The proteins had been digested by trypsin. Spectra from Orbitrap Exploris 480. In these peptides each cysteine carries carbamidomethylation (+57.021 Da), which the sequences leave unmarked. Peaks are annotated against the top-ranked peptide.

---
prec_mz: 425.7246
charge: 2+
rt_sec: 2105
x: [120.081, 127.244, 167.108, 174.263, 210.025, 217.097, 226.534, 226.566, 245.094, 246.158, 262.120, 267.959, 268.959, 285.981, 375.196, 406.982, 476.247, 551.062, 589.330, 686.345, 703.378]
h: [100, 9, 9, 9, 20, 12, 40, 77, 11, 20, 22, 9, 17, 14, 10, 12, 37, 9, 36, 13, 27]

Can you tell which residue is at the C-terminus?
Residue: arginine (R).

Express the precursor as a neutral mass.
The m/z less the proton mass (1.00728), all multiplied by 2, is 849.435 Da.

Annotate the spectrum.
246.158 is y(2); 589.330 is y(5); 703.378 is y(6); 262.120 is b(2); 375.196 is b(3); 476.247 is b(4); 686.345 is y(6)-NH3; 245.094 is b(2)-NH3; 120.081 is immonium F

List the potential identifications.
FNLTEAR, probability 0.99

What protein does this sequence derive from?
Peptide ABC transporter substrate-binding protein (JM64_07280, A0A172T478, Fervidobacterium pennivorans), residues 418 to 424; number of other genes with the same peptide: 4.